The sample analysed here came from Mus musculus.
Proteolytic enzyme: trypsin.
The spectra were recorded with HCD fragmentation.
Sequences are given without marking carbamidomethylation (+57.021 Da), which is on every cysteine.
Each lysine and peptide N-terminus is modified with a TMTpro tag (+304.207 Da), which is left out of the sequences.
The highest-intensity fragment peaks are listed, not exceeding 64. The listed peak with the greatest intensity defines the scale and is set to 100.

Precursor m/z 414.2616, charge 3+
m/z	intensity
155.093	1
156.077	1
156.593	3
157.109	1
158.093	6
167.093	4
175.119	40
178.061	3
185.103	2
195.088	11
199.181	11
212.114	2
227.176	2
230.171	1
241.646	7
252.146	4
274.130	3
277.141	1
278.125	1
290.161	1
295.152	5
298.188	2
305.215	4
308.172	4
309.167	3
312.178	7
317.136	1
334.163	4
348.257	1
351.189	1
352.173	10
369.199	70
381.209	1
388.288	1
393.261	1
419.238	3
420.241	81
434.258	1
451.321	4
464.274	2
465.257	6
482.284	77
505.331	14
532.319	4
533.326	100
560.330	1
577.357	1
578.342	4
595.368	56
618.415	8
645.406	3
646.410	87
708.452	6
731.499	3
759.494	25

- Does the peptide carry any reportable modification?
  Modifications to report: none.

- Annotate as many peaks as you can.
  156.593 y2^2, 157.109 y1-H2O, 158.093 y1-NH3, 167.093 internal GH-CO, 175.119 y1, 185.103 y3^2, 195.088 internal GH, 199.181 internal IL-CO, 227.176 internal IL, 241.646 y4^2, 295.152 y2-NH3, 298.188 y5^2, 305.215 cleaved tag, 308.172 internal IGH, 312.178 y2, 351.189 y3-H2O, 352.173 y3-NH3, 369.199 y3, 420.241 b1, 464.274 y4-H2O, 465.257 y4-NH3, 482.284 y4, 505.331 a2, 533.326 b2, 578.342 y5-NH3, 595.368 y5, 618.415 a3, 646.410 b3, 708.452 y6, 731.499 a4, 759.494 b4

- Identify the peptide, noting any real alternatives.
  DILLIGHR
Match confidence: very high

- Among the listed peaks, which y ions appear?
  y1, y2, y3, y4, y5 and y6.

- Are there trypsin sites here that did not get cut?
  No.